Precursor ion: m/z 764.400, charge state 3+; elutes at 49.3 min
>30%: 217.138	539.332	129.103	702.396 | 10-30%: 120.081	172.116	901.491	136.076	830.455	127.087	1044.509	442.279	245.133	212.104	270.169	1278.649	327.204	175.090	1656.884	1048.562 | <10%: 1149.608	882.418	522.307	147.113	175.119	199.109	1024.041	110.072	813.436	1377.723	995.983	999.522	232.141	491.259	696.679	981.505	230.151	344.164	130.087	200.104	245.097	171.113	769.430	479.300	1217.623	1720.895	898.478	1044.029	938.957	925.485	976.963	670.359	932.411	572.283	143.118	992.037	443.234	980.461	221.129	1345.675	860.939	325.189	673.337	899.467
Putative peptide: MIPTKPM(ox)VVETFAQYPPLGR
Est. probability: 0.99
Elemental formula: C105H167N25O28S2
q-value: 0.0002
Order not fixed by the main ion series: M1-I2, P3-T4, P6-V8, P17-L18
Annotated peaks: y1 at 175.119; y2 at 232.141; y4 at 442.279; y5 at 539.332; y5^2 at 270.169; y6 at 702.396; y7 at 830.455; y8 at 901.491; y9 at 1048.562; y10 at 1149.608; y11 at 1278.649; y12 at 1377.723; y15^2 at 860.939; y18^2 at 1024.041; b2 at 245.133; b4 at 443.234; y5-NH3 at 522.307; y7-NH3 at 813.436; y15-CH4SO at 1656.884; y18-CH4SO^2 at 992.037; a2 at 217.138; int LG-CO at 143.118; int LG at 171.113; int PT at 199.109; int AQ at 200.104; int TK at 230.151; int PM(ox) at 245.097; int PTK at 327.204; int PM(ox)V at 344.164; int PTKPM(ox)V at 670.359; F immonium at 120.081; Y immonium at 136.076

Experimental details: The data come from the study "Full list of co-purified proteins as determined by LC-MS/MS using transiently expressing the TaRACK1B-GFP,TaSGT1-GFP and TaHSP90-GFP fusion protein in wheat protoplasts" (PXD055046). Organism(s): Triticum aestivum. The sample: material: protoplasts; genotype: transient expression of TaSGT1-GFP; treatment: bait TaSGT1-GFP; time: 16 h after transfection; extract: immunoprecipitation eluate. The sample was digested using trypsin. The fragments were produced by HCD.